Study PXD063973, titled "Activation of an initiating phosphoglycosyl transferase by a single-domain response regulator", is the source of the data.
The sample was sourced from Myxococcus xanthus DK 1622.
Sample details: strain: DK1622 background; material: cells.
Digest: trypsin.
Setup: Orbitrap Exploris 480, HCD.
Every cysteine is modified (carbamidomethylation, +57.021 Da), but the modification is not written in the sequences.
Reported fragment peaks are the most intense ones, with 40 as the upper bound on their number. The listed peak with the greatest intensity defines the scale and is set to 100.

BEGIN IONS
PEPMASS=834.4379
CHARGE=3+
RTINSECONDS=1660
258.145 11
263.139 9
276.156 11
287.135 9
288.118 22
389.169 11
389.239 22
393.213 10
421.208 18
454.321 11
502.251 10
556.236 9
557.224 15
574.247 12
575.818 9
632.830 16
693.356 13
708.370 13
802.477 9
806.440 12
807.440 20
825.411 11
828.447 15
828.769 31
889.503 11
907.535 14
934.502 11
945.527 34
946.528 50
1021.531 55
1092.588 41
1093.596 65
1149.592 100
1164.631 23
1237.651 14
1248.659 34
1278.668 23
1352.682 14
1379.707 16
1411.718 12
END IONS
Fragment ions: 632.830 is y10++, 693.356 is y5, 806.440 is y6, 828.769 is precursor-NH3+++, 907.535 is b8, 934.502 is y7, 1021.531 is y8, 1237.651 is b11, 1352.682 is b12
Potential peptides:
1. AIRIPLNESQDDKSQIEEFIR | high, 90%
Modified residues: none; Molecular formula: C108H177N31O37; Calculated mass: 2500.2922 Da; Mass error: -0.1 ppm; Bonds covered: 7 of 20; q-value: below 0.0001; Protein's organism: Myxococcus xanthus; Precursor neutral mass: 2500.292 Da; Stretches of unproven order: A1-E8, S9-D11, E17-R21
Looks chimeric with: SEATNAFGSGELILEK/2 at m/z 833.42, with 276.156 is y2, 288.118 is b3, 389.169 is b4, 389.239 is y3, 574.247 is b6, 945.527 is y9, 1092.588 is y10